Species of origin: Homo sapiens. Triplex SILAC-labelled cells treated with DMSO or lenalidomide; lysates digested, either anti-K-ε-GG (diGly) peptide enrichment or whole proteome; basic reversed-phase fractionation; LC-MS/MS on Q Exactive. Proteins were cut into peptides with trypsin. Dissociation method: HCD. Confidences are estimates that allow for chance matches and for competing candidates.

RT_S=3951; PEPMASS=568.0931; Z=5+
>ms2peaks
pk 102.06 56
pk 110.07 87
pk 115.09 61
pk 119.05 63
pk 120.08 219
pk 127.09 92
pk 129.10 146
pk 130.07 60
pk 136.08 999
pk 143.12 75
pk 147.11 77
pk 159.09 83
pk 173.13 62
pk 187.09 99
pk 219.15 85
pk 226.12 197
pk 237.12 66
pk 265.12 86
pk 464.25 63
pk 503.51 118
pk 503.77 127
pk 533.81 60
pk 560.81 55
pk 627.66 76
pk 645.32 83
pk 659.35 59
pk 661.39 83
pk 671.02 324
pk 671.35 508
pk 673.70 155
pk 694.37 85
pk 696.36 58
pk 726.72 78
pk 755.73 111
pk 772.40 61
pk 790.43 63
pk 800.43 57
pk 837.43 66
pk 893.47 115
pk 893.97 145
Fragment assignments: 136.08 imm(Y), 671.35 y18+++ isotope, 671.02 y18+++, 120.08 imm(F), 226.12 internal-PQ, 129.10 y1-H2O, 893.97 y16++ isotope, 893.47 y16++, 110.07 imm(H), 265.12 internal-TY, 219.15 a2, 645.32 b6-H2O, 661.39 y7, 147.11 y1, 237.12 internal-TY-CO, 790.43 y8, 464.25 y9++, 772.40 y14++, 102.06 imm(E)
Call: VFDSITYPQLEGFKFHHEASGVTVK (90%)
Modified residues: none
Mass error: +2.1 ppm
Protein's organism: Homo sapiens
Measured neutral mass: 2835.429 Da
Order taken from the database: V1-Y7, P8-Q9, L10-E11, G12-H16, A19-V24